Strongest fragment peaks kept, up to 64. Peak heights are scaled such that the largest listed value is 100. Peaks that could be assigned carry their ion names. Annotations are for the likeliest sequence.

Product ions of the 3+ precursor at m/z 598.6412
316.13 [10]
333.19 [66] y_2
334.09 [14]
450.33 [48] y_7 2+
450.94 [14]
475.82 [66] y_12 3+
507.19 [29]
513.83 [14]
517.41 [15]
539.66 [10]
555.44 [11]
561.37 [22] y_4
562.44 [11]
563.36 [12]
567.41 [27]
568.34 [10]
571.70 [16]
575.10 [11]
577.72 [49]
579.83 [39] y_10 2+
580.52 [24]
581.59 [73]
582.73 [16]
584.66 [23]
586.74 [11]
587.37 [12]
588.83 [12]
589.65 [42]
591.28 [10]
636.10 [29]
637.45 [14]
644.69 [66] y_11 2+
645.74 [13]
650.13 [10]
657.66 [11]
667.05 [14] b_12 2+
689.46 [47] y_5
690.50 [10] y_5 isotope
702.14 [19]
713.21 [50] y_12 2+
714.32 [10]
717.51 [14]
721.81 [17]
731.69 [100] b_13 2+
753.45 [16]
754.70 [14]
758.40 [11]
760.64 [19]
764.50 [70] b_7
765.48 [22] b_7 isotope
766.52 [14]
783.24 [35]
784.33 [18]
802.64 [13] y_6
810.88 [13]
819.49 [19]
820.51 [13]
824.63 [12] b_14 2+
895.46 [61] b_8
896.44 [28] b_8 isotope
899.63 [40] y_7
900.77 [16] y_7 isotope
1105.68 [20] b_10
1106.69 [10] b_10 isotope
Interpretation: (-17.03)-C(+57.02)LIHEGAMPIKVEWK
Probability correct: 0.99
Modified residues: ammonia loss on the N-terminus and carbamidomethylation on C1; Formula: C82H128N20O21S2; Calculated mass: 1792.9004 Da; Mass error: +0.7 ppm; From protein: Basement membrane-specific heparan sulfate proteoglycan core protein (Hspg2, Q05793); Precursor neutral mass: 1792.902 Da; Order taken from the database: C1-I3, G6-A7

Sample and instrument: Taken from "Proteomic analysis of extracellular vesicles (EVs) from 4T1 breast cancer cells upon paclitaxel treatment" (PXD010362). Taxonomy: Mus musculus. The sample: strain: 4T1; material: extracellular vesicles; treatment: paclitaxel; time: 72 h; medium: EV-depleted medium with 5% FBS. Spectrometer: LTQ Orbitrap Elite. Fragment masses are of low resolution, good to about 0.5 m/z.